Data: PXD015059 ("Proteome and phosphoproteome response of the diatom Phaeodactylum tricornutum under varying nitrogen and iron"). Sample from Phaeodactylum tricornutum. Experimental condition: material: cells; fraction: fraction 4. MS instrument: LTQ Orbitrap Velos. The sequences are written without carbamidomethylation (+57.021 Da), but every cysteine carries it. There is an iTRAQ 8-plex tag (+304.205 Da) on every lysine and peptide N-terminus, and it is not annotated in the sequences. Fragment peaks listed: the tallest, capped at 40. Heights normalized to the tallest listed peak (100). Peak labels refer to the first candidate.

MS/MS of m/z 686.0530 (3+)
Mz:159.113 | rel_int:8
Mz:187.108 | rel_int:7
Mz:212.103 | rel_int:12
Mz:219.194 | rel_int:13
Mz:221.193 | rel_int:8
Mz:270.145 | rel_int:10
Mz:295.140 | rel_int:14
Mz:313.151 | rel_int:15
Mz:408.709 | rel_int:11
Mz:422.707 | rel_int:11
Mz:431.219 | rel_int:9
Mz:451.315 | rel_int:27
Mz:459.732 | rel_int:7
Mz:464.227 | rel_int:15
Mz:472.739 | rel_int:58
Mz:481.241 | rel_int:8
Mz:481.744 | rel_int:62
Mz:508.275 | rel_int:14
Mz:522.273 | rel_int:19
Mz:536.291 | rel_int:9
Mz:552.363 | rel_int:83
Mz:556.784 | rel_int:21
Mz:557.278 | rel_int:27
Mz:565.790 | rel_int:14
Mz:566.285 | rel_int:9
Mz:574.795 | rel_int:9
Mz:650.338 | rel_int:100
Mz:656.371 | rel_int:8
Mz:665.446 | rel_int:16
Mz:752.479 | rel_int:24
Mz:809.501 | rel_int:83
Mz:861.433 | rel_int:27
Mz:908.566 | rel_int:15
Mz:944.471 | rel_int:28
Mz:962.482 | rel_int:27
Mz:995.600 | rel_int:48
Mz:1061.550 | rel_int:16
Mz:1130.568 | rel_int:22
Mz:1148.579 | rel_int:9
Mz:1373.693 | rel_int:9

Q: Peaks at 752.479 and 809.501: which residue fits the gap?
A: Gap: 57.022 | Match: glycine (G) | Residue mass: 57.021

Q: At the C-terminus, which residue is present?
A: K, lysine.

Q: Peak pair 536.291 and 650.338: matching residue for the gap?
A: The peaks are 114.047 apart, matching asparagine (N) with residue mass 114.043.

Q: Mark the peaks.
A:
- y1+, 451.32
- y2+, 552.36
- y3+, 665.45
- y4+, 752.48
- y5+, 809.50
- y6+, 908.57
- y7+, 995.60
- b3+, 536.29
- b4+, 650.34
- b6+, 861.43
- b7+, 962.48
- b8+, 1061.55
- b9+, 1148.58
- b7-H2O+, 944.47
- b9-H2O+, 1130.57
- b12-H2O+, 1373.69
- int(VS-CO), 159.11
- int(VS), 187.11
- int(NP), 212.10
- int(PNT-H2O), 295.14
- int(PNT), 313.15

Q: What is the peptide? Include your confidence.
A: GSSNPNTVSVGSITK 99%

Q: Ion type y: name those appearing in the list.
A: y1, y2, y3, y4, y5, y6 and y7.

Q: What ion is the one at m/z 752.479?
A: mz=752.479; ion=y4+; description=the last 4 residues (SITK), charge 1+

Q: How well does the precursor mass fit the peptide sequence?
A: Theoretical m/z 686.0547; mass error -2.4 ppm.